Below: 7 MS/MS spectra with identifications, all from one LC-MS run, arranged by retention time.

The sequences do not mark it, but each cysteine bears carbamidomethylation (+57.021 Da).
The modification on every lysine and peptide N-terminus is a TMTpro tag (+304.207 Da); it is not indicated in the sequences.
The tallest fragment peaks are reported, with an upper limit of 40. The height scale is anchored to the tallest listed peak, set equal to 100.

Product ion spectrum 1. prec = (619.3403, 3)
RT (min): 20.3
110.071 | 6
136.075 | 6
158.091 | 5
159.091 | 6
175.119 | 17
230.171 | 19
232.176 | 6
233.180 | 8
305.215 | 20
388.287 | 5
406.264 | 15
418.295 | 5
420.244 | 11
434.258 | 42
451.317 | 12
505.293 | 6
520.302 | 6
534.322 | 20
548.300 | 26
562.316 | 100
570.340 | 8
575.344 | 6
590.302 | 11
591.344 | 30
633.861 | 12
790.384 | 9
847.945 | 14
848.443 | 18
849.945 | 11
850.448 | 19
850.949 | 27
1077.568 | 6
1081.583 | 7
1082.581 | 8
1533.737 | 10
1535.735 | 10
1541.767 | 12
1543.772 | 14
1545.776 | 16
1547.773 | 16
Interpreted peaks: 175.119: y(1) +R; 590.302: y(4) +WQT; 790.384: y(6) +AE; 633.861: b(6)++; 158.091: y(1)-NH3; 159.091: W immonium; 305.215: tag ion
Best match: AKEEAEWQTR
How sure: 90%
Theoretical neutral mass: 1855.0085 Da
Matched intensity: 13%

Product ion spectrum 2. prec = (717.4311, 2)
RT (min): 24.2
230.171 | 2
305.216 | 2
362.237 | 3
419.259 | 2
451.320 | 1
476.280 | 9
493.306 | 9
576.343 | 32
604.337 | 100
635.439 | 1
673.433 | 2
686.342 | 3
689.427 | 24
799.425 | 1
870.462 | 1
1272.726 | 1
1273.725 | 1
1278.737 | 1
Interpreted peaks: 451.320: y(1) +K; 635.439: y(3) +AI; 686.342: b(3) +EHD; 799.425: b(4) +I; 870.462: b(5) +A; 305.216: tag ion
Best match: EHDIAIK
How sure: 85%
Alternative assignments: none of these, probability 15%
Theoretical neutral mass: 1432.8535 Da
Matched intensity: 5%

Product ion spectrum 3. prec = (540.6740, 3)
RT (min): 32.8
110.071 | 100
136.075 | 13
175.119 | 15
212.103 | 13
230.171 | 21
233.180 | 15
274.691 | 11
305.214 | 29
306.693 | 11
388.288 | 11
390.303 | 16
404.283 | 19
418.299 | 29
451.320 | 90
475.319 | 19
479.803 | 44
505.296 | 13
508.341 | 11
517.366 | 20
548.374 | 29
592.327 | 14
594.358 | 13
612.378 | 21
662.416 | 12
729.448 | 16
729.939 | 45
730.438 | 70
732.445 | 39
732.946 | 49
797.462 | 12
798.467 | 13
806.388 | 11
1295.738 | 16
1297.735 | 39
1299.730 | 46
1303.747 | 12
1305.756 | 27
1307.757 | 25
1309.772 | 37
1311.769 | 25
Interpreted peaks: 451.320: y(1) +K; 548.374: y(2) +P; 274.691: y(2)++; 662.416: y(3) +N; 418.299: b(1) +I; 517.366: b(2) +V; 479.803: b(6)++; 390.303: a(1); 305.214: tag ion
Best match: IVLRGDNPK
How sure: 99%
Theoretical neutral mass: 1619.0016 Da
Matched intensity: 26%

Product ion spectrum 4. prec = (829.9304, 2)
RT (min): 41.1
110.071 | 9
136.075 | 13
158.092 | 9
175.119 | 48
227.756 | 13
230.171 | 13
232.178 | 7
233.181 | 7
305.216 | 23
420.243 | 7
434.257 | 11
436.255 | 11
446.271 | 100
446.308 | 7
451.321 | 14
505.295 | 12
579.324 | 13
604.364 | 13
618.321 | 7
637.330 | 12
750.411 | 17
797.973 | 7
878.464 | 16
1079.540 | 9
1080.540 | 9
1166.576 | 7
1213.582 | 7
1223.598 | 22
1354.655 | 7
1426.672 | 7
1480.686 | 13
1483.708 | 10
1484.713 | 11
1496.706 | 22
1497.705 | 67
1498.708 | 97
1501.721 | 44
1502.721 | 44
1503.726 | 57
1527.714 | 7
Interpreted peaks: 175.119: y(1) +R; 446.271: y(4) +ASL; 618.321: y(6) +GD; 1079.540: y(10); 1166.576: y(11) +S; 1223.598: y(12) +G; 436.255: b(1) +M; 637.330: b(4) +GSG; 750.411: b(5) +I; 878.464: b(6) +Q; 1213.582: b(9) +YGD; 158.092: y(1)-NH3; 1080.540: b(8)-H2O; 136.075: Y immonium; 305.216: tag ion
Best match: MGSGIQYGDASLR
How sure: 99%
Theoretical neutral mass: 1657.8418 Da
Matched intensity: 37%

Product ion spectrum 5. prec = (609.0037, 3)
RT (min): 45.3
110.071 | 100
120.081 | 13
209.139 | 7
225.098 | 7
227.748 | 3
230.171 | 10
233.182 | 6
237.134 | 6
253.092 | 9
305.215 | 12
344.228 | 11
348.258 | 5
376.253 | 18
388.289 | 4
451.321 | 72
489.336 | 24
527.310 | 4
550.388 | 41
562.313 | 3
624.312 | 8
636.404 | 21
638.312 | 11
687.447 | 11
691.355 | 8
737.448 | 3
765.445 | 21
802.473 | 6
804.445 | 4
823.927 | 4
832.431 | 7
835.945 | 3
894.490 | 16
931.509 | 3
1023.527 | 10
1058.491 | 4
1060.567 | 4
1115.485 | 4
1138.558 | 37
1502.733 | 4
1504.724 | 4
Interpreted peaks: 451.321: y(1) +K; 550.388: y(2) +V; 687.447: y(3) +H; 344.228: y(3)++; 802.473: y(4) +D; 931.509: y(5) +E; 1060.567: y(6) +E; 376.253: b(1) +A; 489.336: b(2) +L; 636.404: b(3) +F; 765.445: b(4) +E; 894.490: b(5) +E; 1023.527: b(6) +E; 1138.558: b(7) +D; 638.312: b(8)++ +H; 348.258: a(1); 737.448: a(4); 209.139: internal HV-CO; 225.098: internal DH-CO; 237.134: internal HV; 253.092: internal DH; 110.071: H immonium; 120.081: F immonium; 305.215: tag ion
Best match: ALFEEEDHVK
How sure: 99%
Theoretical neutral mass: 1823.9915 Da
Matched intensity: 85%

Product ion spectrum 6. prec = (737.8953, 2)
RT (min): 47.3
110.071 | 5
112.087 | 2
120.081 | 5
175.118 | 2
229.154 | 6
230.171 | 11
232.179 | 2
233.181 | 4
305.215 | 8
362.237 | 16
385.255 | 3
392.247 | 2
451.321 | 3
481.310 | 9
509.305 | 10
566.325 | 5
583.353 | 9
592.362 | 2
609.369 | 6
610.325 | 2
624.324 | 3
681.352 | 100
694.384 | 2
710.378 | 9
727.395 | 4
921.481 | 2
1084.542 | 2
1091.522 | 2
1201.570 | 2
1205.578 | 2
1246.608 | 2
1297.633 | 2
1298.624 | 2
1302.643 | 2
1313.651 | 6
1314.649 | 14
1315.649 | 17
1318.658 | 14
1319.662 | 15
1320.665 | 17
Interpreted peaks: 229.154: y(2) +PL; 385.255: y(3) +R; 392.247: b(1) +S; 727.395: b(4) +YTA; 112.087: R-NH3 immonium; 120.081: F immonium; 305.215: tag ion
Best match: SYTAFSERPL
How sure: 90%
Theoretical neutral mass: 1473.7788 Da
Matched intensity: 9%

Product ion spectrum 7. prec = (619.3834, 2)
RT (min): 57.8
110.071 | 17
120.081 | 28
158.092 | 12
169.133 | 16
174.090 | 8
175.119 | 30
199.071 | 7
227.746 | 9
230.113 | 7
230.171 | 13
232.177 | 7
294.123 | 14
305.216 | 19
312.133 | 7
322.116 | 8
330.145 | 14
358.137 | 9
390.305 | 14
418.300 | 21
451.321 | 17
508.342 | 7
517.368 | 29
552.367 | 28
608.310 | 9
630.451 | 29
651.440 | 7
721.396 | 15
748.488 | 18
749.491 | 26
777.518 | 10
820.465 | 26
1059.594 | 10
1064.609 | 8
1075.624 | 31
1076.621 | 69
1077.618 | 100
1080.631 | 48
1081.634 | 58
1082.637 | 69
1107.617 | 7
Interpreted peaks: 175.119: y(1) +R; 608.310: y(5); 721.396: y(6) +I; 820.465: y(7) +V; 418.300: b(1) +I; 517.368: b(2) +V; 630.451: b(3) +I; 777.518: b(4) +F; 158.092: y(1)-NH3; 390.305: a(1); 120.081: F immonium; 305.216: tag ion
Best match: IVIFTQGR
How sure: 99%
Theoretical neutral mass: 1236.7515 Da
Matched intensity: 28%

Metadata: Source species: Homo sapiens. Digestion: trypsin. Fragmentation mode: HCD.